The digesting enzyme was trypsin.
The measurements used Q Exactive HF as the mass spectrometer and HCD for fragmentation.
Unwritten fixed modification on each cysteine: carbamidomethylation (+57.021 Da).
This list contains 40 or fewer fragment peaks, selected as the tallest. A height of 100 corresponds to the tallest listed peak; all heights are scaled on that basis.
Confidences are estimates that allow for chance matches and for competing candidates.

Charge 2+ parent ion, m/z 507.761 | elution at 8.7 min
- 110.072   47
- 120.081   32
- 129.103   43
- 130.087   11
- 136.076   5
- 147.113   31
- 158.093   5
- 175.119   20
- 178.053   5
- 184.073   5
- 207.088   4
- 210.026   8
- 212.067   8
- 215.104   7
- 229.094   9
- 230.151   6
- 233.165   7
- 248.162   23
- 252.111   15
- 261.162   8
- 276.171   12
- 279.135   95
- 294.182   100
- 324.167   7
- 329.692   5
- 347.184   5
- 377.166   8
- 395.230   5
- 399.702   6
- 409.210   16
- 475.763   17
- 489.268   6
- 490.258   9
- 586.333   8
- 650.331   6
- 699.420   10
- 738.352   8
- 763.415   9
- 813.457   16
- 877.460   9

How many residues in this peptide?
9 residues long.

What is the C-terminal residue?
R (arginine).

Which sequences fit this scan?
HNIGM[Oxidation]GITR
Probability correct: 99%
Other possibilities: none found

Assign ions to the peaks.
{"y1": 175.119, "y2": 276.171, "y6": 650.331, "y7": 763.415, "y8": 877.460, "b2": 252.111, "y1-NH3": 158.093, "y6-CH4SO": 586.333, "y7-CH4SO": 699.420, "y8-CH4SO": 813.457, "b3-H2O": 347.184, "precursor-CH4SO(2+)": 475.763, "H immonium": 110.072}